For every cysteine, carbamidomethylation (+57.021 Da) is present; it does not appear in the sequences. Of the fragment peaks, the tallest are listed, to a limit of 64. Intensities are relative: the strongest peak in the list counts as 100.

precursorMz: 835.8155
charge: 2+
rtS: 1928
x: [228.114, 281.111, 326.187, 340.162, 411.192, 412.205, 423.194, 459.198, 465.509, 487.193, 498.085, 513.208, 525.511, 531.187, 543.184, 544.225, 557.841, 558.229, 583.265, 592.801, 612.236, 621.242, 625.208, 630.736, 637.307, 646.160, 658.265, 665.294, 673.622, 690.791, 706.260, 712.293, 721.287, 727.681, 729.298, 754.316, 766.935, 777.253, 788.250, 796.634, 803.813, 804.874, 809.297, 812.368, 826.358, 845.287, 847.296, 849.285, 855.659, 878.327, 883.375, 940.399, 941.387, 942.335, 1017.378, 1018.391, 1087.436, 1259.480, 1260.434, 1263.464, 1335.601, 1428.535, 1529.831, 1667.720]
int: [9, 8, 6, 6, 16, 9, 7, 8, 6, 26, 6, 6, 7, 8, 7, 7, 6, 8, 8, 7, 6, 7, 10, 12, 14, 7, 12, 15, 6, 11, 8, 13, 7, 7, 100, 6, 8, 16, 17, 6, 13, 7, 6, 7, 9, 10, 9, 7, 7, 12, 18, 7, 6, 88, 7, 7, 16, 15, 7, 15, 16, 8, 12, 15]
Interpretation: GGGAPAGGGM[Oxidation]PGGM[Oxidation]GDMDF, 98%
Modified residues: oxidation on M10 and oxidation on M14; Formula: C66H99N19O26S3; Theoretical neutral mass: 1669.6171 Da; Precursor error: -0.4 ppm; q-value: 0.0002
Annotation: 281.111 y2; 340.162 b5; 411.192 b6; 531.187 internal PGGM[Oxidation]GD; 729.298 b10; 788.250 y7; 803.813 precursor-CH4SO++; 826.358 b11; 845.287 y8; 883.375 b12; 940.399 b13; 942.335 y9; 1087.436 b14; 1259.480 b16; 1260.434 y13; 1428.535 y15

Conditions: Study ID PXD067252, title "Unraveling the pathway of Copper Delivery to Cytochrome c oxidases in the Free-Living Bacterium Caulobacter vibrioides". organism=Caulobacter vibrioides NA1000. Experimental condition: strain: NA1000; material: whole cells. Proteins were proteolysed with trypsin. Mass spectrometer: timsTOF Pro.